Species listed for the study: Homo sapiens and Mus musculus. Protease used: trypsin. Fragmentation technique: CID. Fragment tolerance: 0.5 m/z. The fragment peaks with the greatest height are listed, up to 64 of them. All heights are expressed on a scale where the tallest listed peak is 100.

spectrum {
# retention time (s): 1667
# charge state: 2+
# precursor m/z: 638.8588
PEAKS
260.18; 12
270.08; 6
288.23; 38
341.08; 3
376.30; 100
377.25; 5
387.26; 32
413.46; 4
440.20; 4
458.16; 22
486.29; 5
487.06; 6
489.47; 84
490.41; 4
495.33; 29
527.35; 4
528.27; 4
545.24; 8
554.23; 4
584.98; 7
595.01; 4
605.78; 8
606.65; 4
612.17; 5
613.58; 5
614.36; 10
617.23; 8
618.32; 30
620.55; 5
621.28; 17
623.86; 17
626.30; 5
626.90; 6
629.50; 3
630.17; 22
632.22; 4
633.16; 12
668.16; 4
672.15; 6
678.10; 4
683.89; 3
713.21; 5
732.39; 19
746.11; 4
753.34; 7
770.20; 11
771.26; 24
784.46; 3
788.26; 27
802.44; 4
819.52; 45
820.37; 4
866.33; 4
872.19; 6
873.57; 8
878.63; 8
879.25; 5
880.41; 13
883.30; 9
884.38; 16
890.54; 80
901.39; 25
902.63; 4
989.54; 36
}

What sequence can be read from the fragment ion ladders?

Converting the precursor at m/z 638.8588 (2+) to neutral mass gives 1275.703 Da.

The y series goes from the C-terminus, and its starting value is water plus a proton (19.018):
y1 376.30: +357.28 = K(+229.16)
y2 489.47: +113.17 = L/I
y3 618.32: +128.85 = E
y4 732.39: +114.07 = N
y5 819.52: +87.13 = S
y6 890.54: +71.02 = A
y7 989.54: +99.00 = V
Between the last y ion and the whole peptide (MH+): 287.17 = maybe M + R, or T + W; order not shown

b series | from N-terminus | start H+ (1.007):
b2 288.23: +287.22 = maybe M + R, or T + W; order not shown
b3 387.26: +99.03 = V
b4 458.16: +70.90 = A
b5 545.24: +87.08 = S
b7 788.26: +243.02 = maybe D + Q, or E + N, or G + W, or R + S; order not shown
b8 901.39: +113.13 = L/I
Whole peptide (MH+, less water) minus the last b ion: 357.31 = K(+229.16)

Putting the steps together: <gap 287.22>VASNELK[+229.1629]. This is not a full sequence. L is written for L/I.

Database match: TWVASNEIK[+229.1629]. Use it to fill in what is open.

The gap of 287.22 is TW, calculated 287.127.
The peptide's calculated mass is 1275.703 Da.

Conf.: confident, 99%
Matched peaks:
- 260.18: a2
- 270.08: b2-H2O
- 288.23: b2
- 376.30: y1
- 377.25: y1 isotope
- 387.26: b3
- 440.20: b4-H2O
- 458.16: b4
- 489.47: y2
- 490.41: y2 isotope
- 495.33: y7++
- 527.35: b5-H2O
- 545.24: b5
- 618.32: y3
- 630.17: precursor-H2O++
- 732.39: y4
- 770.20: b7-H2O
- 771.26: b7-NH3
- 788.26: b7
- 802.44: y5-NH3
- 819.52: y5
- 820.37: y5 isotope
- 883.30: b8-H2O
- 884.38: b8-NH3
- 890.54: y6
- 901.39: b8
- 989.54: y7